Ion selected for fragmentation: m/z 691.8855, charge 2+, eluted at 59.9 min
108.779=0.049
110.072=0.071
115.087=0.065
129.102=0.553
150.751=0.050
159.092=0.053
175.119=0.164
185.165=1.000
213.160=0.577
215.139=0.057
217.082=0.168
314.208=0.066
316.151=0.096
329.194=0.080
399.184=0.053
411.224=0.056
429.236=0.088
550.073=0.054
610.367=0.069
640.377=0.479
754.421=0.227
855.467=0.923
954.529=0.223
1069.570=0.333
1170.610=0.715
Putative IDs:
#1 VLTDVTNPLTGPR (confidence 99%)
PTMs: none
Elemental formula: C60H103N17O20
Monoisotopic mass: 1381.7565 Da
Share of listed intensity explained: 84%
Annotation: {"175.119": "y(1)", "329.194": "y(3)", "640.377": "y(6)", "754.421": "y(7)", "855.467": "y(8)", "954.529": "y(9)", "1069.570": "y(10)", "1170.610": "y(11)", "213.160": "b(2)", "314.208": "b(3)", "429.236": "b(4)", "411.224": "b(4)-H2O", "185.165": "a(2)", "215.139": "LT internal", "217.082": "TD internal", "316.151": "TDV internal"}

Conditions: Source organism: Microbacterium sp. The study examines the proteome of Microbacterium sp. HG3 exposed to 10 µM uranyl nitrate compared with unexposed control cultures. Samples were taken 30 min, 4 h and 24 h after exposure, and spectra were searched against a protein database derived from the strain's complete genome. Conditions of this sample: strain: HG3. Protein digestion was performed with trypsin. The instrument in this experiment was Q Exactive HF.